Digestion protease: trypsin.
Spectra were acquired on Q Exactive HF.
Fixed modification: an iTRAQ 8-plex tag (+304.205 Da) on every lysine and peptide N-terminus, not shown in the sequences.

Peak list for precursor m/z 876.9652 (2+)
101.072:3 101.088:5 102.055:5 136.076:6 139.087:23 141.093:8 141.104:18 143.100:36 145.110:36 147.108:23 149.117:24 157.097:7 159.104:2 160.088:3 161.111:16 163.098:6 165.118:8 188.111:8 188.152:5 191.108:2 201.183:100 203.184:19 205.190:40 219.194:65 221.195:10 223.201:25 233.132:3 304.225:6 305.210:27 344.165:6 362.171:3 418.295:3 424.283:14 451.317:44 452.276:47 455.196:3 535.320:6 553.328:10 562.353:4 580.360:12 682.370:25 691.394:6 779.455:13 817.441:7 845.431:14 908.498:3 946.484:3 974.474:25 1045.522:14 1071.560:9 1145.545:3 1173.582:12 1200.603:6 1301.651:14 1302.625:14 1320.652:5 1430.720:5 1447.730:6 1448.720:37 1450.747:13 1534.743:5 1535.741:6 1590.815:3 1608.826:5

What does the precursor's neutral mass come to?
The expression (m/z − 1.00728) × 2 evaluates to 1751.916 Da.

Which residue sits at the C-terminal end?
Lysine (K)

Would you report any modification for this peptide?
No, none.

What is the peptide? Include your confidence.
FTEYEAQEK - firm

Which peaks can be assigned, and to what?
101.072 (imm(Q)), 102.055 (imm(E)), 136.076 (imm(Y)), 305.210 (whole tag), 424.283 (a1), 451.317 (y1), 452.276 (b1), 535.320 (b2-H2O), 553.328 (b2), 562.353 (y2-H2O), 580.360 (y2), 682.370 (b3), 691.394 (y3-NH3), 779.455 (y4), 817.441 (a4), 845.431 (b4), 908.498 (y5), 946.484 (a5), 974.474 (b5), 1045.522 (b6), 1071.560 (y6), 1173.582 (b7), 1200.603 (y7), 1301.651 (y8), 1302.625 (b8)

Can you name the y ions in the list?
y1, y2, y4, y5, y6, y7 and y8.